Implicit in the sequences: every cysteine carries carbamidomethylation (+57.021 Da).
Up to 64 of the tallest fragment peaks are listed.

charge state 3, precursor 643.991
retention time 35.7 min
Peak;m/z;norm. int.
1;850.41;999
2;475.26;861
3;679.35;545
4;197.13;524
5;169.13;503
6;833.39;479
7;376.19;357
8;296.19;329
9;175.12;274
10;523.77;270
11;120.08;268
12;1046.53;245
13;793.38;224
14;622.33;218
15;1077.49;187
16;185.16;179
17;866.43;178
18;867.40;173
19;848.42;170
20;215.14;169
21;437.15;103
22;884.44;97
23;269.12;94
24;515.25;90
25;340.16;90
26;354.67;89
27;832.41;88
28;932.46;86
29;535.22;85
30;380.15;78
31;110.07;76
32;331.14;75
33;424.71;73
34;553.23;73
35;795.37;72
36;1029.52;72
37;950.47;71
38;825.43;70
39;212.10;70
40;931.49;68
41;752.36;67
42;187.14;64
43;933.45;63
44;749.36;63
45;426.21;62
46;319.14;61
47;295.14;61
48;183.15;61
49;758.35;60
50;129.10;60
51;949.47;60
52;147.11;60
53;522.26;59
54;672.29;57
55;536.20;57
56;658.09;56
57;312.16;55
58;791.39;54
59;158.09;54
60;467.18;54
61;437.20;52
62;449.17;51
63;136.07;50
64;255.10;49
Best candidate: LTVPNGAGSSPVGNGFVNSR (confidence 0.99)
Modifications: none
Chemical formula: C82H132N26O28
Matched intensity: 67%
Bond coverage: 10 of 19
From protein: Myocyte-specific enhancer factor 2A (MEF2A, Q02078)
Location: 214-233
Protein's organism: Homo sapiens
Order not fixed by the main ion series: L1-T2, V3-S10, N18-S19
Marked peaks:
120.08: imm(F)
158.09: y1-17
175.12: y1
187.14: a2
197.13: b2-18
212.10: internal PN
215.14: b2
269.12: internal PNG
296.19: b3-18
319.14: internal NGF
340.16: internal PNGA
376.19: y3
475.26: y4
515.25: y10-17^2+
523.77: y10^2+
622.33: y5
679.35: y6
793.38: y7
833.39: y8-17
850.41: y8
866.43: b10-18
884.44: b10
932.46: y9-17
949.47: y9
950.47: y9 iso1
1046.53: y10

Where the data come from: This one is from Homo sapiens. Acquired with HCD fragmentation.